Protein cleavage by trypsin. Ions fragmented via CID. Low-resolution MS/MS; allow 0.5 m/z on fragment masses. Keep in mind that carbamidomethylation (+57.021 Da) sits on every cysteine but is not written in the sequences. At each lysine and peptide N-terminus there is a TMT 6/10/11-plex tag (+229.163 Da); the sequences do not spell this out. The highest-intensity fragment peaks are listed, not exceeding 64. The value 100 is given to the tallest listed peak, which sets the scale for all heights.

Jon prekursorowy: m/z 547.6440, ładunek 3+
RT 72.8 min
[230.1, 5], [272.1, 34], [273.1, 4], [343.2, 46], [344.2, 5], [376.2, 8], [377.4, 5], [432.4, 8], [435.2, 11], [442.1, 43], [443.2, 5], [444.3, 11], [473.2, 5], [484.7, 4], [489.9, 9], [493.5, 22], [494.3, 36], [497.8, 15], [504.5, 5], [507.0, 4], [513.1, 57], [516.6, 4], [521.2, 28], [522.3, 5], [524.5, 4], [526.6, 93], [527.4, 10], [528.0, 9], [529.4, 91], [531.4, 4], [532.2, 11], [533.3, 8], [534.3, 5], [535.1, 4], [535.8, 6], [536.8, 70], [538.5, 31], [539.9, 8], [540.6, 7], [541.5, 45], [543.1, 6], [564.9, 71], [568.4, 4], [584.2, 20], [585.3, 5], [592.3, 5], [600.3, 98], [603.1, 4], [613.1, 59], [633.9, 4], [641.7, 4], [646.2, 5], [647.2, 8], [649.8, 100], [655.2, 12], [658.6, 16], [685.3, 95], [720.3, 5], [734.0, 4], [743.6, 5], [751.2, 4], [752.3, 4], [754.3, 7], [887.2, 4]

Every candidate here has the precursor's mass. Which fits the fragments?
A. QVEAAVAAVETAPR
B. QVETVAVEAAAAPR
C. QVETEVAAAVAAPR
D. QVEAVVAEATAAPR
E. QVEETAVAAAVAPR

Final answer: E, QVEETAVAAAVAPR. How many b and y ions does each candidate match? 5 for A, 4 for B, 6 for C, 4 for D and 10 for E.

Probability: 0.99
Peak identities:
- y2, 272.1
- y3, 343.2
- y4, 442.1
- y4+i, 443.2
- b6²⁺, 444.3
- b7²⁺, 493.5
- y5, 513.1
- y11²⁺, 528.0
- b8²⁺, 529.4
- precursor-H2O³⁺, 541.5
- b9²⁺, 564.9
- y6, 584.2
- y6+i, 585.3
- b10²⁺, 600.3
- b11²⁺, 649.8
- y7, 655.2
- b12²⁺, 685.3
- b13²⁺, 734.0
- y8, 754.3
- b6, 887.2